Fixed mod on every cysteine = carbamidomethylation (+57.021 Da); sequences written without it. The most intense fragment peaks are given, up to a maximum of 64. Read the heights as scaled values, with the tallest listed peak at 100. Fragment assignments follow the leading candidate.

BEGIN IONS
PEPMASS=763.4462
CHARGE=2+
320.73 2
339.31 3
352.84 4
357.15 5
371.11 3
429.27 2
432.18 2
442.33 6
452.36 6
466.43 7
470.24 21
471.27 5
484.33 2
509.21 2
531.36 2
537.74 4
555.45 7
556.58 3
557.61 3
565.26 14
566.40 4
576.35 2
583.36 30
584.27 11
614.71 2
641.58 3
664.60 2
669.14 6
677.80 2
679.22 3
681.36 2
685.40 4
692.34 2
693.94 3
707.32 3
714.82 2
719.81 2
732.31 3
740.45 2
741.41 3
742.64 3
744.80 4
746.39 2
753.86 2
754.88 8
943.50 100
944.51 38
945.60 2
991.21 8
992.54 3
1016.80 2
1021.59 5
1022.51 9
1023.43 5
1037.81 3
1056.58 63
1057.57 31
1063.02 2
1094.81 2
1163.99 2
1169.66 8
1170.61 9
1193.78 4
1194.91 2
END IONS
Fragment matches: y4 = 432.18 | y5 = 531.36 | y9 = 943.50 | y10 = 1056.58 | y11 = 1169.66 | y13 2+ = 685.40 | b4 = 357.15 | b5 = 470.24 | b6 = 583.36 | b12 = 1193.78 | b4-H2O = 339.31 | b5-H2O = 452.36 | b6-H2O = 565.26 | a5 = 442.33 | a6 = 555.45 | b5 13C = 471.27 | b6-H2O 13C = 566.40 | b6 13C = 584.27 | y9 13C = 944.51 | y10 13C = 1057.57 | b12 13C = 1194.91
Call: GVSLILPTDVVVADK
Posterior probability: 0.50
Lower-ranked matches: GVSLLLPTDVVVADK (confidence 0.50)
Leucine and isoleucine cannot be told apart here.
Neutral mass: 1524.878 Da

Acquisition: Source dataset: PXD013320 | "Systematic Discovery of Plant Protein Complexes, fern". Species sampled: Ceratopteris richardii. Sample conditions: run type: fraction series; material: frond extract; extract: native extract, size exclusion chromatography. Digestion was done with trypsin. The mass spectrometer used for acquisition was Orbitrap Fusion. Expect fragment mass errors of up to 0.5 m/z.